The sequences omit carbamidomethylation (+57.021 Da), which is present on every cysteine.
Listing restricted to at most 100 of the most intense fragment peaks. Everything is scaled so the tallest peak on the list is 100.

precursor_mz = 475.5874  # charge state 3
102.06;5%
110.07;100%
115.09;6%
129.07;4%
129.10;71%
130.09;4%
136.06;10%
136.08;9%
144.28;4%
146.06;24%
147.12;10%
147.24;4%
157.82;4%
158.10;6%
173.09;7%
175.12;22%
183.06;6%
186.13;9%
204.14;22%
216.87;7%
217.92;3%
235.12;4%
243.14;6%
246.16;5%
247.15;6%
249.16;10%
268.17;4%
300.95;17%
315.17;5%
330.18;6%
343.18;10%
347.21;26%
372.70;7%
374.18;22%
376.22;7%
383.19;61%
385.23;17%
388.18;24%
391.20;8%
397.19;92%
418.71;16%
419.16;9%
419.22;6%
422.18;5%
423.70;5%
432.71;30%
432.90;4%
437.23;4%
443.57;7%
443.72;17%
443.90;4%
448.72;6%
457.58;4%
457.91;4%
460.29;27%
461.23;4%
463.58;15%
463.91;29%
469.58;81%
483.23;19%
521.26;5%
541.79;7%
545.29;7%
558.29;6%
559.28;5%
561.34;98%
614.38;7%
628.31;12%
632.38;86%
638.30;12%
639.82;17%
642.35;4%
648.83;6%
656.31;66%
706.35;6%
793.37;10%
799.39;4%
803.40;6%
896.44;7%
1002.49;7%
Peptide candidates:
* EGRPSEHATLTAR (high)
Formula: C58H97N21O21 | Intensity explained: 58% | Backbone bonds with an ion: 8 of 12 | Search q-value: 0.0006 | Source protein: Polyribonucleotide nucleotidyltransferase (pnp, A0A1D2KHP7) | Location: 80-92
Fragment assignments:
m/z 102.06: a1
m/z 110.07: immonium H
m/z 158.10: y1-NH3
m/z 173.09: internal-AT
m/z 175.12: y1
m/z 246.16: y2
m/z 330.18: y3-NH3
m/z 343.18: b3
m/z 347.21: y3
m/z 376.22: y7-H2O²⁺
m/z 385.23: y7²⁺
m/z 388.18: b7-H2O²⁺
m/z 397.19: b7²⁺
m/z 423.70: b8-H2O²⁺
m/z 432.71: b8²⁺
m/z 460.29: y4
m/z 469.58: p-H2O³⁺
m/z 483.23: b9²⁺
m/z 541.79: y10²⁺
m/z 561.34: y5
m/z 628.31: a6
m/z 632.38: y6
m/z 638.30: b6-H2O
m/z 656.31: b6
m/z 793.37: b7

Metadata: Experimental condition: material: bacterial cells; medium: meat simulation medium; time: exponential growth phase. Digestion: trypsin. Spectra from Q Exactive HF-X, fragmentation method HCD.